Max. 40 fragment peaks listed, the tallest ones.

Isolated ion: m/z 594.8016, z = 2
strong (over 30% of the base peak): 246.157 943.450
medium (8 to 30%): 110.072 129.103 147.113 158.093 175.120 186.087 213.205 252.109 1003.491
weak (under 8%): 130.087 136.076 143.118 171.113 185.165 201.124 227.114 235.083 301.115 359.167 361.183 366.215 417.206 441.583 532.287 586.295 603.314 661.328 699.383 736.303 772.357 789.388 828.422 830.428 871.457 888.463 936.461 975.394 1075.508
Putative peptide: SRDQVIEDAR (firm, 99%)
Mods: none | Cleavages seen: 6 of 9 | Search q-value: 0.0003 | Species: Danio rerio | Neutral mass: 1187.589 Da | Peptide ends: one end was not made by the enzyme
Fragment assignments: 158.093 = y1-17 | 175.120 = y1 | 227.114 = b2-17 | 246.157 = y2 | 359.167 = b3 | 361.183 = y3 | 586.295 = b5 | 603.314 = y5 | 699.383 = b6 | 828.422 = b7 | 830.428 = y7 | 943.450 = b8

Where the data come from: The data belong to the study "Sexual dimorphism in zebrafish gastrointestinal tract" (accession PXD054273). Sample source (organism): Danio rerio. Label-free proteomics of the zebrafish gastrointestinal tract to identify proteins underlying sexual dimorphism in digestion, absorption and drug metabolism. Experimental condition: material: gastrointestinal tract. Digested with trypsin. The spectra come from Q Exactive HF, and fragmentation was by HCD.